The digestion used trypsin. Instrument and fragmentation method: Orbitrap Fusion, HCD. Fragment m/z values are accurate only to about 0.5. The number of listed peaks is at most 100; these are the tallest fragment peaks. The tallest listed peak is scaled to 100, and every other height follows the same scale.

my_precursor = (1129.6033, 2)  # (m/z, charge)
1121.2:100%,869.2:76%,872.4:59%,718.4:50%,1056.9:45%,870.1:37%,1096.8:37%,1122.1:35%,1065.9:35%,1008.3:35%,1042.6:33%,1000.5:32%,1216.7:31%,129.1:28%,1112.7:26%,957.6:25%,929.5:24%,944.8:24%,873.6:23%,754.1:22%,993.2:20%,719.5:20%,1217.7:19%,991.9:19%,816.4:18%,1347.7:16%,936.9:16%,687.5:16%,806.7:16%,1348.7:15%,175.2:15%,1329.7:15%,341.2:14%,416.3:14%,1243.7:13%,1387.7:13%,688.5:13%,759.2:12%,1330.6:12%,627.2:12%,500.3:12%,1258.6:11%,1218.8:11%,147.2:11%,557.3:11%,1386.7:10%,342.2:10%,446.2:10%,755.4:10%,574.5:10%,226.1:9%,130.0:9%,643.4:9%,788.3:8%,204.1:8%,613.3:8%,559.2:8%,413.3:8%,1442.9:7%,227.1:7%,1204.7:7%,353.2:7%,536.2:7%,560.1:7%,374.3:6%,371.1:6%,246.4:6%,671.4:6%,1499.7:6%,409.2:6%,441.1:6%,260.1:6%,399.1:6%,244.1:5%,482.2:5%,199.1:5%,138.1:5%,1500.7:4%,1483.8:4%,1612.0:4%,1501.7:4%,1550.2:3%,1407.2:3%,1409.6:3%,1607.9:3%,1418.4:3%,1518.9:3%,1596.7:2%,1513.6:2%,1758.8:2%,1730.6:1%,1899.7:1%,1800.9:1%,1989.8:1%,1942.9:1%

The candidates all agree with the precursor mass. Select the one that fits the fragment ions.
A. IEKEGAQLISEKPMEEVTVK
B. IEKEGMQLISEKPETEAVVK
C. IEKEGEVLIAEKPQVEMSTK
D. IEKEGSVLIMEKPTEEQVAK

Candidate B. Count of matched b and y ions: 11 for A, 24 for B, 8 for C and 9 for D.

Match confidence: firm, 99%
Marked peaks:
872.4,y8
1056.9,b19(2+)
1008.3,y18(2+)
1042.6,b9
1000.5,y9
1216.7,y11
129.1,y1-18
1112.7,b10-17 or y10-17
957.6,b17(2+)
929.5,b8
944.8,y17(2+)
873.6,y8+i
1217.7,y11+i
816.4,b7
1329.7,y12
416.3,y4
1330.6,y12+i
500.3,b4
1258.6,b11
147.2,y1
557.3,b5
1386.7,b12
226.1,b2-17
1442.9,y13
353.2,b3-18
371.1,b3
246.4,y2
671.4,b6-17
482.2,b4-18
1483.8,b13